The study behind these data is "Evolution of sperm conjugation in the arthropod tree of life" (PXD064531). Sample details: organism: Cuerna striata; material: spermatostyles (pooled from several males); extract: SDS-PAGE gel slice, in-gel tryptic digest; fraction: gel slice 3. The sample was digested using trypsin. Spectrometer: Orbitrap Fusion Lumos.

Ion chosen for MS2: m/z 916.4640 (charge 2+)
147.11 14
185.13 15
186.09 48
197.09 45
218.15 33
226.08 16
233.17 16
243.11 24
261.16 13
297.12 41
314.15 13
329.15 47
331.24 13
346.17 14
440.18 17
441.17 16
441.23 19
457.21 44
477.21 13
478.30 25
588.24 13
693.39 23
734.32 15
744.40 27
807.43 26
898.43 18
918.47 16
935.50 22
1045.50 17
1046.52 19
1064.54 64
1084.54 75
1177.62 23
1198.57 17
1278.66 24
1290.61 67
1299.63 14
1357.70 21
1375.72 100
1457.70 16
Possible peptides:
  (+42.01)-TANQPTIEQNSQFIAK (99%)
Chemical formula: C79H126N22O28
Calculated mass: 1830.9112 Da
Mass error: +1.2 ppm
Explained intensity: 61%
Protein: Uncharacterized protein (g.19902, A0A1B6FVL1)
Location: 2-17
Precursor neutral mass: 1830.913 Da
Fragment ions: y2 = 218.15 | y3 = 331.24 | y4 = 478.30 | y6 = 693.39 | y7 = 807.43 | y8 = 935.50 | y9 = 1064.54 | y10 = 1177.62 | y11 = 1278.66 | y12 = 1375.72 | b3 = 329.15 | b4 = 457.21 | y8-NH3 = 918.47 | y9-H2O = 1046.52 | b2-H2O = 197.09 | b4-NH3 = 440.18 | int IA = 185.13 | int AN = 186.09 | int NQ = 243.11 | int ANQ = 314.15 | int PTIE = 441.23 | int NSQF = 477.21
Likely interfering peptide: FLLGTTNPQDSNPGTIR (2+, m/z 915.97): b2 = 261.16 | y7 = 744.40 | y10 = 1084.54 | y12 = 1299.63 | y14 = 1457.70